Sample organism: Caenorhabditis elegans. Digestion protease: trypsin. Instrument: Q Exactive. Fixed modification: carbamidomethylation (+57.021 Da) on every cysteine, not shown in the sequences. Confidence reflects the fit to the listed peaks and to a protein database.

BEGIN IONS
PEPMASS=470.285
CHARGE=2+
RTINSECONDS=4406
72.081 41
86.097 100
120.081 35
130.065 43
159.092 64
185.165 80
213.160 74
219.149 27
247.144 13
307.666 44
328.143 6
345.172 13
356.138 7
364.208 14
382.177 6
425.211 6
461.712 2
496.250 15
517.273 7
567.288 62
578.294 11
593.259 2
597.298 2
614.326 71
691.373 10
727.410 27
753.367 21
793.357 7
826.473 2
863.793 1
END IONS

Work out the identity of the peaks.
- 517.273: y4
- 614.326: y5 +P
- 307.666: y5++
- 727.410: y6 +L
- 364.208: y6++
- 826.473: y7 +V
- 213.160: b2 +LV
- 597.298: y5-NH3
- 185.165: a2
- 72.081: immonium V
- 86.097: immonium L/I

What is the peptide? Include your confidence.
LVLPNVER 99%
Probable second peptide in the scan: WWAASYR (2+, m/z 470.23): y3 425.211, y4 496.250, y5 567.288, y6 753.367